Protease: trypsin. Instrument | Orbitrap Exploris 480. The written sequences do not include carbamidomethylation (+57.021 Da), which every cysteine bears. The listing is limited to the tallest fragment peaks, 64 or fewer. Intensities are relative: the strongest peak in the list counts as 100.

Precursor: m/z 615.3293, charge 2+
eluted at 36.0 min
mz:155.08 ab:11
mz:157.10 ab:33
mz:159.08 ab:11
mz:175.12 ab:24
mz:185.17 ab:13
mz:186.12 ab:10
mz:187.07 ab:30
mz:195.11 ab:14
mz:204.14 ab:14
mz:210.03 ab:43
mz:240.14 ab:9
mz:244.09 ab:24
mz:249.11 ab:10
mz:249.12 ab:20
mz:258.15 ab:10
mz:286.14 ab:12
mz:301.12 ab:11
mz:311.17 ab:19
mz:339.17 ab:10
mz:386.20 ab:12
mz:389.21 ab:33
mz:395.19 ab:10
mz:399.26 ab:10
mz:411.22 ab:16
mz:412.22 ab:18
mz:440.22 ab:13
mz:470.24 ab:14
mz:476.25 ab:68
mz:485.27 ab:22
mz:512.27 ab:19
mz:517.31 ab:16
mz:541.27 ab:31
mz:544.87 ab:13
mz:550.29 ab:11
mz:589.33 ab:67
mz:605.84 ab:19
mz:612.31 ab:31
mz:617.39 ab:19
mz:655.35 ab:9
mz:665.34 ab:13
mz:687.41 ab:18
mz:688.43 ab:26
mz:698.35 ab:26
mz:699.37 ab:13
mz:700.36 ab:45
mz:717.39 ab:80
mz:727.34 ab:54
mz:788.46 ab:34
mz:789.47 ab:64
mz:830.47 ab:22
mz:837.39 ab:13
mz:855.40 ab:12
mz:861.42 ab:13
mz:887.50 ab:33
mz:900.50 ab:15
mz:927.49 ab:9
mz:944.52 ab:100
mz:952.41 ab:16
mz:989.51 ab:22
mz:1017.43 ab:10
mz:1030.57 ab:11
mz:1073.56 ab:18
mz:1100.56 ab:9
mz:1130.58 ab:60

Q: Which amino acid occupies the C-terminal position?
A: The residue is lysine (K).

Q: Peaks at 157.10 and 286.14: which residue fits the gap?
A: The gap amounts to 129.04; the matching residue is glutamate (E) at residue mass 129.04.

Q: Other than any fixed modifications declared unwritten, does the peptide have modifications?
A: No.

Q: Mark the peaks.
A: 157.10 = b2 | 244.09 = internal GEG | 258.15 = a3 | 286.14 = b3 | 301.12 = internal GEGG | 386.20 = internal QLSG | 389.21 = y4 | 476.25 = y5 | 589.33 = y6 | 699.37 = y7-H2O | 700.36 = y7-NH3 | 717.39 = y7 | 830.47 = y8 | 887.50 = y9 | 927.49 = y10-NH3 | 944.52 = y10 | 1073.56 = y11 | 1130.58 = y12

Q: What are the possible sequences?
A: VGEGGIQLSGGQK - 99%

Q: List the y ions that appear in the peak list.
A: y4, y5, y6, y7, y8, y9, y10, y11 and y12.